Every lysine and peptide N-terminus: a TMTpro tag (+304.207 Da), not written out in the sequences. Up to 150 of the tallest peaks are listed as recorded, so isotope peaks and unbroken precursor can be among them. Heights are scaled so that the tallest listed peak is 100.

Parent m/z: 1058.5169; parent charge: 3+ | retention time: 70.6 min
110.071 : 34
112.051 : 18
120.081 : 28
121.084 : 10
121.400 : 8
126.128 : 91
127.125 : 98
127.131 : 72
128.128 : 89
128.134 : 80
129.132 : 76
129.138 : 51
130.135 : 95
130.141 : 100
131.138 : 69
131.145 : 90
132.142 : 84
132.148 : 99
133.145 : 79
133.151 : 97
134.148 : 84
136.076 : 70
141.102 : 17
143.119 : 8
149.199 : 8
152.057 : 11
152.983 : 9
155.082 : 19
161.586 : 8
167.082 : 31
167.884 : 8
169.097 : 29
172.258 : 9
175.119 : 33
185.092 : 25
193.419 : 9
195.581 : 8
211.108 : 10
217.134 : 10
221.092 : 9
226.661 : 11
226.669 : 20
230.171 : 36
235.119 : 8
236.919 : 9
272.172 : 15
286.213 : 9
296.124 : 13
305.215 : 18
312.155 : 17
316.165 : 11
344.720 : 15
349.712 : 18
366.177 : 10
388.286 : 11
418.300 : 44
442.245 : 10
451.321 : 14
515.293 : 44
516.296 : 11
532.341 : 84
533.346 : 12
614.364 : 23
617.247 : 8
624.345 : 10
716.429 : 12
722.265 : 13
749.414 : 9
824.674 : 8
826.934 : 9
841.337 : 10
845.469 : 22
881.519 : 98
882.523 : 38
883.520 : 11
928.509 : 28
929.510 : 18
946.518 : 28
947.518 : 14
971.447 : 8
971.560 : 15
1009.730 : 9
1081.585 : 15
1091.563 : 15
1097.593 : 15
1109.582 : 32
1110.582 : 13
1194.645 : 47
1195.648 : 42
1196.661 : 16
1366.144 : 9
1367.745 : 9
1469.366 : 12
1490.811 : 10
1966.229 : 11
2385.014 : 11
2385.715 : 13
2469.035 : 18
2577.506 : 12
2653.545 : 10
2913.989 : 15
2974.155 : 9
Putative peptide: INPSETYPAFCTTCFPSEPGLVGPSVR
Conf.: fairly high
Alternative assignments: -
Chemical formula: C136[13C]7H218N32[15N]2O43S2 | Calculated monoisotopic mass: 3172.5534 Da | Mass error: -7.7 ppm | Bond coverage: 12 of 26 | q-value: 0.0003 | Precursor neutral mass: 3172.529 Da
Marked peaks:
immonium F	120.081
reporter	126.128
reporter	127.125
reporter	127.131
reporter	128.128
reporter	128.134
reporter	129.132
reporter	129.138
reporter	130.135
reporter	130.141
reporter	131.138
reporter	131.145
reporter	132.142
reporter	132.148
reporter	133.145
reporter	133.151
reporter	134.148
immonium Y	136.076
int. PA-CO	141.102
int. PG	155.082
int. PS-H2O	167.082
int. PA	169.097
y1	175.119
int. PS	185.092
intact tag	305.215
int. PAF	316.165
b1	418.300
y5	515.293
y5 13C	516.296
b2	532.341
b2 13C	533.346
y6	614.364
b4	716.429
b5	845.469
y9	881.519
y9 13C	882.523
y9 13C2	883.520
b6-H2O	928.509
b6-H2O 13C	929.510
b6	946.518
b6 13C	947.518
a7	1081.585
b7-H2O	1091.563
y11	1097.593
b7	1109.582
b7 13C	1110.582
y12	1194.645
y12 13C	1195.648
y12 13C2	1196.661

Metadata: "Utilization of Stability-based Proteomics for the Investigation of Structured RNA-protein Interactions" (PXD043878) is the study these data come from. Sample organism: Homo sapiens. The sample: strain: LNCaP; material: nuclear lysate. Proteolytic enzyme: trypsin. Note that the data were acquired on Orbitrap Exploris 480 with HCD fragmentation.